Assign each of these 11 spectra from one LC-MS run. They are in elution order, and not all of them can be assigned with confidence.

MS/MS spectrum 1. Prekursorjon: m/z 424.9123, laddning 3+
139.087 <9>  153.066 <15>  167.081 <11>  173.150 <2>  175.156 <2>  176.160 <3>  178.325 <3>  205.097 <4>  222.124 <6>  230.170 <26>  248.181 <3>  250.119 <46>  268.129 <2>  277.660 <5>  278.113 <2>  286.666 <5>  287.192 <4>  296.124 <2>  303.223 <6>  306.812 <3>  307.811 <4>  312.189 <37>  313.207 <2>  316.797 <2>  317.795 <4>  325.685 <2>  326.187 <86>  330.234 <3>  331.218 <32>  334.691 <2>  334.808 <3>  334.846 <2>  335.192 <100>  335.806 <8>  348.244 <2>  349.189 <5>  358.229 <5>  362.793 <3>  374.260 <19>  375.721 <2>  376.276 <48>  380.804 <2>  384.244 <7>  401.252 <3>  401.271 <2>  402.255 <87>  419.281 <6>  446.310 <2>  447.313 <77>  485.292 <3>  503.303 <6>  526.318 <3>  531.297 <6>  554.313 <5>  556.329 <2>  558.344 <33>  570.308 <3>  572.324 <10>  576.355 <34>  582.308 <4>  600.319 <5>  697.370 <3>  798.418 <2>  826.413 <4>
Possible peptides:
1. (+229.16)-TAES(-18.01)PEAK(+229.16) 0.90
Source protein: Titin (Ttn, A2ASS6); Order not fixed by the main ion series: none
Annotation: {"376.276": "y1", "447.313": "y2", "576.355": "y3", "331.218": "b1", "402.255": "b2", "531.297": "b3", "600.319": "b4", "697.370": "b5", "826.413": "b6", "558.344": "y3-H2O", "384.244": "b2-H2O", "582.308": "b4-H2O", "303.223": "a1", "374.260": "a2", "503.303": "a3", "572.324": "a4", "798.418": "a6", "139.087": "int. S(-18.01)P-CO", "167.081": "int. S(-18.01)P", "278.113": "int. ES(-18.01)P-H2O", "296.124": "int. ES(-18.01)P", "230.170": "intact tag"}

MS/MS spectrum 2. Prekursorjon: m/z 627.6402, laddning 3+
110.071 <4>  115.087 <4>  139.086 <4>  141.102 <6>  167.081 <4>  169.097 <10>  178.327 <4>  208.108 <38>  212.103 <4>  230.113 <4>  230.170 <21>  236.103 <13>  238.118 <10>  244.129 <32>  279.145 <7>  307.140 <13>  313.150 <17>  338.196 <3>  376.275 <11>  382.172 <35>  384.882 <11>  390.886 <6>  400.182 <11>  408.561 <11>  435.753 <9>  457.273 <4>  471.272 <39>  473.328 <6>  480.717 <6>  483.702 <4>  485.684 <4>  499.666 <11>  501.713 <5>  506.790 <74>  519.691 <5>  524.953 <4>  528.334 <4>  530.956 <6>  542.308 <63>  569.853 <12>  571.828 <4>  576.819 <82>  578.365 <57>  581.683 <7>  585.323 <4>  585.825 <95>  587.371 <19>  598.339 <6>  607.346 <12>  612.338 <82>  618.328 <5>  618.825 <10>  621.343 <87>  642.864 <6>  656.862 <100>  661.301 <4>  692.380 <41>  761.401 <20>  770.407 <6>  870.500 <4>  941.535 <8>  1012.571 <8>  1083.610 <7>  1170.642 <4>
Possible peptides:
1. (+229.16)-RPAASSAAAASAAASS(+79.97)PAG 0.95
2. (+229.16)-RPAASSAAAASAAAS(+79.97)SPAG 0.05
The site of the modification is ambiguous.
Source protein: Transcription intermediary factor 1-beta (Trim28, Q62318); Order not fixed by the main ion series: R1-A7, S15-S16, P17-G19
Annotation (first sequence): {"244.129": "y3", "870.500": "b7", "435.753": "b7^2+", "941.535": "b8", "471.272": "b8^2+", "1012.571": "b9", "506.790": "b9^2+", "1083.610": "b10", "542.308": "b10^2+", "1170.642": "b11", "585.825": "b11^2+", "621.343": "b12^2+", "656.862": "b13^2+", "692.380": "b14^2+", "313.150": "y4-H3PO4", "400.182": "y5-H3PO4", "576.819": "b11-H2O^2+", "612.338": "b12-H2O^2+", "770.407": "b16-H3PO4^2+", "141.102": "int. PA-CO", "169.097": "int. PA", "212.103": "int. AAS-H2O", "230.113": "int. AAS", "230.170": "intact tag"}

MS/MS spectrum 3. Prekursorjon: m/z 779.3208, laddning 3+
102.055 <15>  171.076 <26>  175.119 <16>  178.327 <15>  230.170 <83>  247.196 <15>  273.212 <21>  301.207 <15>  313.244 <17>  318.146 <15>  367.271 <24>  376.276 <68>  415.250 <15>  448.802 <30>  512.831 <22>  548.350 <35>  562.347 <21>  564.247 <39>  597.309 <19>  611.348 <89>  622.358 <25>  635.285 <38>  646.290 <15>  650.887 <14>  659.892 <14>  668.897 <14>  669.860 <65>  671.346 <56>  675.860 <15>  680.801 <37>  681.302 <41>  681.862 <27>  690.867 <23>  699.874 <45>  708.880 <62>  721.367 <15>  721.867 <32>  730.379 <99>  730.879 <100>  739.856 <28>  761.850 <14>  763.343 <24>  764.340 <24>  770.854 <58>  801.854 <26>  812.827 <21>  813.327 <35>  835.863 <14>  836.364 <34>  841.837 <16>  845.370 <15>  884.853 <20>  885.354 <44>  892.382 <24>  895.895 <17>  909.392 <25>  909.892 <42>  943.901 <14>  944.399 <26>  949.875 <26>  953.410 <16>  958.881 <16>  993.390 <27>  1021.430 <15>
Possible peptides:
1. (+229.16)-ANC(+45.99)AQEENRS(+79.97)PSGSQSTSGA 0.80
Annotation: {"301.207": "b1", "415.250": "b2", "564.247": "b3", "635.285": "b4", "763.343": "b5", "892.382": "b6", "1021.430": "b7", "646.290": "b9^2+", "680.801": "b10-H3PO4^2+", "812.827": "b12-H2O^2+", "841.837": "b13-NH3^2+", "884.853": "b14-H2O^2+", "273.212": "a1", "102.055": "imm E", "230.170": "intact tag", "681.302": "b10-H3PO4^2+ isotope", "813.327": "b12-H2O^2+ isotope"}

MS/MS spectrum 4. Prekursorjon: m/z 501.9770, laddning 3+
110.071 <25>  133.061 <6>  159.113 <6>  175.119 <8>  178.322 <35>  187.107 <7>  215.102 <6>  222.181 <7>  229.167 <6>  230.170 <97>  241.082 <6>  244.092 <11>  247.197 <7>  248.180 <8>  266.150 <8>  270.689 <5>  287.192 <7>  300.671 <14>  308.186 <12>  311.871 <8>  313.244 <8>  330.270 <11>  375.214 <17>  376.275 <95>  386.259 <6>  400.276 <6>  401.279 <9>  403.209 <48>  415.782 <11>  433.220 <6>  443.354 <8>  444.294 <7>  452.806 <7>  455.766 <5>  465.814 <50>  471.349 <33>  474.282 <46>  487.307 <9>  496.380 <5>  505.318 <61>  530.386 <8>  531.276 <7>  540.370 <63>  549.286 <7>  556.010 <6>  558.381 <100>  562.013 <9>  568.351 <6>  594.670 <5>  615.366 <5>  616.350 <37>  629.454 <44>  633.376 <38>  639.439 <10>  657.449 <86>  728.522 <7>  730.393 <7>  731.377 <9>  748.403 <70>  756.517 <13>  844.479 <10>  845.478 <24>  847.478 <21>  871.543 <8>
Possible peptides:
1. K(+229.16)LSVVDQEK(+229.16) 0.50
2. (+229.16)-KLSVVDQEK(+229.16) 0.50
The site of the modification is ambiguous.
Source protein: Beta-enolase (Eno3, P21550)
Annotation (first sequence): {"376.275": "y1", "505.318": "y2", "633.376": "y3", "748.403": "y4", "847.478": "y5", "471.349": "b2", "558.381": "b3", "657.449": "b4", "756.517": "b5", "871.543": "b6", "487.307": "y2-H2O", "615.366": "y3-H2O", "616.350": "y3-NH3", "308.186": "y3-H2O^2+", "730.393": "y4-H2O", "731.377": "y4-NH3", "540.370": "b3-H2O", "270.689": "b3-H2O^2+", "639.439": "b4-H2O", "330.270": "a1", "443.354": "a2", "530.386": "a3", "629.454": "a4", "728.522": "a5", "159.113": "int. SV-CO", "187.107": "int. SV", "215.102": "int. VD", "244.092": "int. DQ", "230.170": "intact tag"}

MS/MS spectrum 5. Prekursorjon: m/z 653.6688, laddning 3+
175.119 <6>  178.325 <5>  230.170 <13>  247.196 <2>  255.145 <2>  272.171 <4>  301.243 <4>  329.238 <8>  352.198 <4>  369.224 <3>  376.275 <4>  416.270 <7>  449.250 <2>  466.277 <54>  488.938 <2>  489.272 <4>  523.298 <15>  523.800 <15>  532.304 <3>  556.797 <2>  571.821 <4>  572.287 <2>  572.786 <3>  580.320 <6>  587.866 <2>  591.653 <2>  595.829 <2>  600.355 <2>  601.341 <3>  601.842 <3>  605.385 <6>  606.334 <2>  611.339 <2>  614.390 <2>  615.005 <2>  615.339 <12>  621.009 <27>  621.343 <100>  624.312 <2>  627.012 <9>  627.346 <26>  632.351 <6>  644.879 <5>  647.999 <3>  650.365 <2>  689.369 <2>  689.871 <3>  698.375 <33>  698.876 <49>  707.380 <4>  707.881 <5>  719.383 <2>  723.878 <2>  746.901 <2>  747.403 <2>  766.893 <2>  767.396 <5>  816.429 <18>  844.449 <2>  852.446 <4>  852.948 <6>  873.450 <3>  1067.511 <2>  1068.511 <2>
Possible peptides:
1. (+229.16)-VSPSTDGLRS(+79.97)PSPPPR 0.55
2. (+229.16)-VSPSTDGLRSPS(+79.97)PPPR 0.40
The site of the modification is ambiguous.
Annotation (first sequence): {"175.119": "y1", "272.171": "y2", "369.224": "y3", "466.277": "y4", "650.365": "y6", "572.287": "y10^2+", "329.238": "b1", "416.270": "b2", "600.355": "b4", "816.429": "b6", "873.450": "b7", "571.821": "b9^2+", "255.145": "y2-NH3", "352.198": "y3-NH3", "449.250": "y4-NH3", "632.351": "y6-H2O", "719.383": "y7-H3PO4", "523.298": "y10-H3PO4^2+", "766.893": "y15-H3PO4^2+", "606.334": "b10-H3PO4^2+", "698.375": "b12-H3PO4^2+", "746.901": "b13-H3PO4^2+", "301.243": "a1", "621.009": "prec-H3PO4^3+", "230.170": "intact tag", "523.800": "y10-H3PO4^2+ isotope", "698.876": "b12-H3PO4^2+ isotope", "747.403": "b13-H3PO4^2+ isotope"}

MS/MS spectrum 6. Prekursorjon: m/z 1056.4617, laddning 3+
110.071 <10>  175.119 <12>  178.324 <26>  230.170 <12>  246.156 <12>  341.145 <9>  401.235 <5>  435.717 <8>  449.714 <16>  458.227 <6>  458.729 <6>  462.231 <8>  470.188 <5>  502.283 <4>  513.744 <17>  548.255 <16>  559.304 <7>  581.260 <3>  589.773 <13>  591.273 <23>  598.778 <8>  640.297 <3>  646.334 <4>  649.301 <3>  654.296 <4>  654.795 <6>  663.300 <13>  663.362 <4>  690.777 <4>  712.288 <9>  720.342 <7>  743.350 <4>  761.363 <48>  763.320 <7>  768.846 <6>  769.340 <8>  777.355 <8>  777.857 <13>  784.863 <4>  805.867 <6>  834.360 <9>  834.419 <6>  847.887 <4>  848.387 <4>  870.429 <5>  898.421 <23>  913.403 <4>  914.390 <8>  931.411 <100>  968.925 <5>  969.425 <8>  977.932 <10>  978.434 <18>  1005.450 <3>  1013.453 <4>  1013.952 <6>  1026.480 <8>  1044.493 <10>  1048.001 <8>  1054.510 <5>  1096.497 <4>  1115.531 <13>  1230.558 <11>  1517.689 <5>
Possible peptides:
1. (+229.16)-GNTGSDHQS(+79.97)TELDGTQDAIPAGDESEAR 0.95
2. (+229.16)-GNTGSDHQST(+79.97)ELDGTQDAIPAGDESEAR 0.05
The site of the modification is ambiguous.
Source protein: Isoform 2 of Sarcalumenin (Srl, Q7TQ48-1); Order not fixed by the main ion series: G1-N2, S9-E11, L12-Q16, G22-D23, S25-E26
Annotation (first sequence): {"175.119": "y1", "246.156": "y2", "462.231": "y4", "591.273": "y5", "763.320": "y7", "834.360": "y8", "931.411": "y9", "1044.493": "y10", "1115.531": "y11", "1230.558": "y12", "401.235": "b2", "502.283": "b3", "559.304": "b4", "646.334": "b5", "761.363": "b6", "898.421": "b7", "449.714": "b7^2+", "1026.480": "b8", "513.744": "b8^2+", "712.288": "b11^2+", "913.403": "y9-H2O", "914.390": "y9-NH3", "743.350": "b6-H2O", "548.255": "b9-H3PO4^2+", "598.778": "b10-H3PO4^2+", "663.300": "b11-H3PO4^2+", "777.355": "b13-H3PO4^2+", "805.867": "b14-H3PO4^2+", "977.932": "b17-H3PO4^2+", "1013.453": "b18-H3PO4^2+", "870.429": "a7", "341.145": "int. PAGD", "470.188": "int. PAGDE", "110.071": "imm H", "230.170": "intact tag", "777.857": "b13-H3PO4^2+ isotope", "978.434": "b17-H3PO4^2+ isotope", "1013.952": "b18-H3PO4^2+ isotope"}

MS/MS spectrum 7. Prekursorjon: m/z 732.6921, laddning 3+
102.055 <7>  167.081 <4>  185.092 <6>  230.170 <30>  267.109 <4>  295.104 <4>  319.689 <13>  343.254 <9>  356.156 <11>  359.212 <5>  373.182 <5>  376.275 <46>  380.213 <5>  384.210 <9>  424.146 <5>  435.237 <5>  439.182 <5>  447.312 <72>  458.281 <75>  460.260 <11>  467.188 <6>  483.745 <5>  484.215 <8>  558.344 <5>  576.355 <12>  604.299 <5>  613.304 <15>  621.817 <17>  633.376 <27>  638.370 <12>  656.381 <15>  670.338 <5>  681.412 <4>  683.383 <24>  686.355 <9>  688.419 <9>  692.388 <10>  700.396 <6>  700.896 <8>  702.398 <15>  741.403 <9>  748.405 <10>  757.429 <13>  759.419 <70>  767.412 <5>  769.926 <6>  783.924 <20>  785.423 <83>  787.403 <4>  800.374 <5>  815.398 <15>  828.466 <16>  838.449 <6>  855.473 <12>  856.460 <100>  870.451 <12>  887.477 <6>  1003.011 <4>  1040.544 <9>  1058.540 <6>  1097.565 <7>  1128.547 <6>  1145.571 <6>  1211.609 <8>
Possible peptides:
1. (+229.16)-LDPTQ(+0.98)APSGNQGS(+79.97)GEAK(+229.16) 0.90
Source protein: Myosin light chain kinase 2, skeletal/cardiac muscle (Mylk2, Q8VCR8); Order not fixed by the main ion series: P3-T4, P7-S8, Q11-G12
Annotation: {"376.275": "y1", "447.312": "y2", "576.355": "y3", "633.376": "y4", "800.374": "y5", "343.254": "b1", "458.281": "b2", "656.381": "b4", "785.423": "b5", "856.460": "b6", "1040.544": "b8", "1097.565": "b9", "1211.609": "b10", "558.344": "y3-H2O", "702.398": "y5-H3PO4", "759.419": "y6-H3PO4", "380.213": "y6-H3PO4^2+", "887.477": "y7-H3PO4", "1058.540": "y9-H3PO4", "1145.571": "y10-H3PO4", "621.817": "y11-H3PO4^2+", "638.370": "b4-H2O", "767.412": "b5-H2O", "838.449": "b6-H2O", "757.429": "a5", "828.466": "a6", "167.081": "int. PS-H2O", "185.092": "int. PS", "356.156": "int. PSGN", "484.215": "int. PSGNQ", "102.055": "imm E", "230.170": "intact tag"}

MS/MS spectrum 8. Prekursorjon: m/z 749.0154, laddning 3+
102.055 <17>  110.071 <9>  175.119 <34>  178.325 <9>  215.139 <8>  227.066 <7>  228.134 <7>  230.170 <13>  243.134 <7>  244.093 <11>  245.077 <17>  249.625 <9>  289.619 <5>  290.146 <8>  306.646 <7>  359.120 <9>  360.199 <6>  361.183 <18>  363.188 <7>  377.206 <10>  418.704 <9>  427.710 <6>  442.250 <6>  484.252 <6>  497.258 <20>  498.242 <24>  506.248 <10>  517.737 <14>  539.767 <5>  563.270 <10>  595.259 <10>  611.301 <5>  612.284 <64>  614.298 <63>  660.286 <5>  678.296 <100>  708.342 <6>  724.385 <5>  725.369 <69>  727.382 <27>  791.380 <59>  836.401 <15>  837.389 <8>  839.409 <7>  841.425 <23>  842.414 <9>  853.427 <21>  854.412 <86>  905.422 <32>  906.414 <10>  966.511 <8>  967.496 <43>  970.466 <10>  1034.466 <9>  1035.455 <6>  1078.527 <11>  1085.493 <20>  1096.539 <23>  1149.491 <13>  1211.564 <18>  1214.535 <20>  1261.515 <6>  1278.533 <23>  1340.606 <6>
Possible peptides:
1. (+229.16)-M(+15.99)EGDLNEMEIQLSQANR + a sodium ion in place of a proton (+21.982 Da) (site open) 0.90
Annotation: {"175.119": "y1", "360.199": "y3", "377.206": "b1", "506.248": "b2", "563.270": "b3", "678.296": "b4", "791.380": "b5", "905.422": "b6", "1034.466": "b7", "442.250": "b2-CH4SO", "614.298": "b4-CH4SO", "660.286": "b4-H2O", "727.382": "b5-CH4SO", "841.425": "b6-CH4SO", "970.466": "b7-CH4SO", "102.055": "imm E", "230.170": "intact tag"}

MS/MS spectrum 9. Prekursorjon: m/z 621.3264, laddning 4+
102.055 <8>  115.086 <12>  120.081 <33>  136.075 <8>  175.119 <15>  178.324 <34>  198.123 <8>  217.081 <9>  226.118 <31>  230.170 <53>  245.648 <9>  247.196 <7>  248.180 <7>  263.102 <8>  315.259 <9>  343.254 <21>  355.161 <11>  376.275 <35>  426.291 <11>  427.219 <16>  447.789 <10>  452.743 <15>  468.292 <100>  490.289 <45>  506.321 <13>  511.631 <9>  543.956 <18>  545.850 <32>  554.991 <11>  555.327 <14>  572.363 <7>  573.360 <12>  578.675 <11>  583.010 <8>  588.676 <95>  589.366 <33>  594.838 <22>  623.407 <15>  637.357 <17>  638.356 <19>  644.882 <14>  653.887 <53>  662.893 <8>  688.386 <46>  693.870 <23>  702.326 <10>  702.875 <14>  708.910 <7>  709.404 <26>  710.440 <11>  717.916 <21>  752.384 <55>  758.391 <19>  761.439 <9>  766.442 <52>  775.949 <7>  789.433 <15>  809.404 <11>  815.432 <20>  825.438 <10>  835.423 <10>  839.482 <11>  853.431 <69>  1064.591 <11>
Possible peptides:
1. (+229.16)-LM(+15.99)FDTPQESPVK(+229.16)S(+79.97)PPVR 0.98
Source protein: Transforming acidic coiled-coil-containing protein 2 (Tacc2, Q9JJG0); Order not fixed by the main ion series: P6-Q7, P10-S13, P14-V16
Annotation: {"175.119": "y1", "468.292": "y4", "594.838": "y8^2+", "638.356": "y9^2+", "702.875": "y10^2+", "815.432": "y12^2+", "543.956": "y12^3+", "343.254": "b1", "490.289": "b2", "637.357": "b3", "752.384": "b4", "853.431": "b5", "447.789": "y6-H3PO4^2+", "545.850": "y8-H3PO4^2+", "589.366": "y9-H3PO4^2+", "653.887": "y10-H3PO4^2+", "693.870": "y10-H2O^2+", "717.916": "y11-H3PO4^2+", "758.391": "y11-NH3^2+", "766.442": "y12-H3PO4^2+", "426.291": "b2-CH4SO", "573.360": "b3-CH4SO", "688.386": "b4-CH4SO", "789.433": "b5-CH4SO", "835.423": "b5-H2O", "315.259": "a1", "825.438": "a5", "198.123": "int. PQ-CO", "217.081": "int. DT", "226.118": "int. PQ", "263.102": "int. FD", "355.161": "int. PQE", "102.055": "imm E", "120.081": "imm F", "230.170": "intact tag"}

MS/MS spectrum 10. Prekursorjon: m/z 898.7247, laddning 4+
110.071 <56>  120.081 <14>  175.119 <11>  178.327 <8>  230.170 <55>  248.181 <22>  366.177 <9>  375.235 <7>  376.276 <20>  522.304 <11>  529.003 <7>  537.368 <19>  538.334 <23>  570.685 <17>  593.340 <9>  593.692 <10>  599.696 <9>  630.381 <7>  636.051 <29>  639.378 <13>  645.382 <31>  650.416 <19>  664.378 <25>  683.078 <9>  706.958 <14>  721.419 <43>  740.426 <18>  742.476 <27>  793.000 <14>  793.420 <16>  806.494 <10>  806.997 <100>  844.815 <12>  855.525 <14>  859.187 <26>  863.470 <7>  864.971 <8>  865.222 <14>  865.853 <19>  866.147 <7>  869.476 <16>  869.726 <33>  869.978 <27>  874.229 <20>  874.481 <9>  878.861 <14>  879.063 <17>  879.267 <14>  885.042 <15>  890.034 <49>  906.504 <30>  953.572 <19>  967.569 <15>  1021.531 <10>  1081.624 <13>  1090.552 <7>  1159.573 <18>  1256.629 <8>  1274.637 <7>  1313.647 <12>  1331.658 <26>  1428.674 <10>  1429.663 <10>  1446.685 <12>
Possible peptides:
1. (+229.16)-K(+229.16)EK(+229.16)PELAEPSHLN(+0.98)GPS(+79.97)SDLEAAFLSR at M+1 0.90
Source protein: Serine/threonine-protein kinase WNK1 (Wnk1, P83741); Order not fixed by the main ion series: K1-K3, P4-E5, P15-S17, L24-S25
Annotation: {"175.119": "y1", "375.235": "y3", "522.304": "y4", "593.340": "y5", "664.378": "y6", "793.420": "y7", "906.504": "y8", "1021.531": "y9", "537.368": "b3^2+", "650.416": "b5^2+", "706.958": "b6^2+", "742.476": "b7^2+", "806.997": "b8^2+", "538.334": "b8^3+", "855.525": "b9^2+", "570.685": "b9^3+", "599.696": "b10^3+", "967.569": "b11^2+", "645.382": "b11^3+", "683.078": "b12^3+", "1081.624": "b13^2+", "721.419": "b13^3+", "740.426": "b14^3+", "1090.552": "y10-H2O", "1274.637": "y12-H3PO4", "1331.658": "y13-H3PO4", "1446.685": "y14-H3PO4", "890.034": "b10-H2O^2+", "366.177": "int. HLN(+0.98)", "110.071": "imm H", "120.081": "imm F", "230.170": "intact tag"}

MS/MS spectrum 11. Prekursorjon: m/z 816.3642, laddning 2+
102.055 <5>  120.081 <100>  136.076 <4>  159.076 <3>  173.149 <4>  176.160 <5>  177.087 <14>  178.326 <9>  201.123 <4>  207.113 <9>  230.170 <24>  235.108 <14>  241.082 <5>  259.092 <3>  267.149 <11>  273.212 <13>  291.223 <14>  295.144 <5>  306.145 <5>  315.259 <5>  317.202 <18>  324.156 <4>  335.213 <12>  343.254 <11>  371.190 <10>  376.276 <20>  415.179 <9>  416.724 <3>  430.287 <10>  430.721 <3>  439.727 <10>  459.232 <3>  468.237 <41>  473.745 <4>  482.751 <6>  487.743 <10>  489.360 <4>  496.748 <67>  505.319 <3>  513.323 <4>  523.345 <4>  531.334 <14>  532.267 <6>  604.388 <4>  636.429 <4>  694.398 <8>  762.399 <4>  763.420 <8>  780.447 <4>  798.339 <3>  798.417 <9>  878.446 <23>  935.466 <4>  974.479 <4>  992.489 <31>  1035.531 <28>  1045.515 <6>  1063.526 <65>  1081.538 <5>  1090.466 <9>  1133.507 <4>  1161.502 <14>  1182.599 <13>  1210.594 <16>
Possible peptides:
1. (+229.16)-LSTYS(+79.97)DGGAFFSA 0.99
Order not fixed by the main ion series: S5-G8, S12-A13
Annotation: {"177.087": "y2", "324.156": "y3", "343.254": "b1", "430.287": "b2", "531.334": "b3", "694.398": "b4", "1090.466": "b8", "1161.502": "b9", "159.076": "y2-H2O", "306.145": "y3-H2O", "513.323": "b3-H2O", "763.420": "b5-H3PO4", "878.446": "b6-H3PO4", "935.466": "b7-H3PO4", "992.489": "b8-H3PO4", "1063.526": "b9-H3PO4", "1210.594": "b10-H3PO4", "315.259": "a1", "1133.507": "a9", "207.113": "int. FS-CO", "235.108": "int. FS", "267.149": "int. FF-CO", "295.144": "int. FF", "120.081": "imm F", "136.076": "imm Y", "230.170": "intact tag"}

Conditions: The origin of the sample is Mus musculus. The protease here was trypsin. The measurements were made on Orbitrap Fusion Lumos.